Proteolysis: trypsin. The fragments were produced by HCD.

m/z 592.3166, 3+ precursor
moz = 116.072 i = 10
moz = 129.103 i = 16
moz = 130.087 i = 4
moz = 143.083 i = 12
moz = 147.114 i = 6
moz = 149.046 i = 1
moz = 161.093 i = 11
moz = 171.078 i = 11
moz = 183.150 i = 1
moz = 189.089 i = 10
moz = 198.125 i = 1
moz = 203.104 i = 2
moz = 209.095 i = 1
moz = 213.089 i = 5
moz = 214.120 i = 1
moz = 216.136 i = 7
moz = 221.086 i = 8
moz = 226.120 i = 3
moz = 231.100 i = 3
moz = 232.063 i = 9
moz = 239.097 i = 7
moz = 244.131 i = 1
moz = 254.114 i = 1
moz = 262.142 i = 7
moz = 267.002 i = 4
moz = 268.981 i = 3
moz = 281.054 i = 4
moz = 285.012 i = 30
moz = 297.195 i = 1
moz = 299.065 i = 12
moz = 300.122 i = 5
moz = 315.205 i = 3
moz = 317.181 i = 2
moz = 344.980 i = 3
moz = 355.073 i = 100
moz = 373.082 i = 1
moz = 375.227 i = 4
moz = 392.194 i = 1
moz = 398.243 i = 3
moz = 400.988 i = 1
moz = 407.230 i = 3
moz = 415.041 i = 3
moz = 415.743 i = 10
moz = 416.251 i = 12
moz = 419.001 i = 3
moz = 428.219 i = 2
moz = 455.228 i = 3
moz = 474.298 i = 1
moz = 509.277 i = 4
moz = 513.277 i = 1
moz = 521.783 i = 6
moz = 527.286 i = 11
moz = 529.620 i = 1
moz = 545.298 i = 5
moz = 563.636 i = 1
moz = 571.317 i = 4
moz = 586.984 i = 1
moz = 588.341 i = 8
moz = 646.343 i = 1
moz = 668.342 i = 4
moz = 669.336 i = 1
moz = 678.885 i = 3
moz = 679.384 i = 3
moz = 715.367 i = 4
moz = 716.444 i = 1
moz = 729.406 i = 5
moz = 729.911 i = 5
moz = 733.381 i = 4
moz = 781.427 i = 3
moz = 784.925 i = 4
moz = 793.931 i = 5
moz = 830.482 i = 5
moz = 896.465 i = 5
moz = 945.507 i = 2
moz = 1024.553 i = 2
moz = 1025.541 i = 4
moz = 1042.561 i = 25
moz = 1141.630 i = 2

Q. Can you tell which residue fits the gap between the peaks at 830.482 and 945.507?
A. Subtraction gives 115.025, which matches the residue mass of aspartate (D) (115.027).

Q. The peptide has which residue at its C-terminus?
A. K, that is, lysine.

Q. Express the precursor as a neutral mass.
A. Result 1773.928 Da; calc: (m/z − 1.00728) × 3.

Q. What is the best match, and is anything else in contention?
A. STETSKVPDNKNVLDK, 0.99

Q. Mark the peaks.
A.
m/z 129.103: y1-H2O
m/z 130.087: y1-NH3
m/z 147.114: y1
m/z 161.093: a2
m/z 171.078: b2-H2O
m/z 189.089: b2
m/z 244.131: y2-H2O
m/z 262.142: y2
m/z 297.195: internal-SKV-H2O
m/z 300.122: b3-H2O
m/z 315.205: internal-SKV
m/z 375.227: y3
m/z 407.230: y7-NH3²⁺
m/z 415.743: y7²⁺
m/z 416.251: internal-TSKV
m/z 455.228: internal-PDNK
m/z 474.298: y4
m/z 513.277: y9-NH3²⁺
m/z 521.783: y9²⁺
m/z 529.620: y14³⁺
m/z 571.317: y10²⁺
m/z 588.341: y5
m/z 668.342: internal-PDNKNV
m/z 678.885: y12²⁺
m/z 679.384: y12²⁺+i
m/z 715.367: b7-H2O
m/z 729.406: y13²⁺
m/z 729.911: y13²⁺+i
m/z 733.381: b7
m/z 784.925: y14-H2O²⁺
m/z 793.931: y14²⁺
m/z 830.482: y7
m/z 945.507: y8
m/z 1024.553: y9-H2O
m/z 1025.541: y9-NH3
m/z 1042.561: y9
m/z 1141.630: y10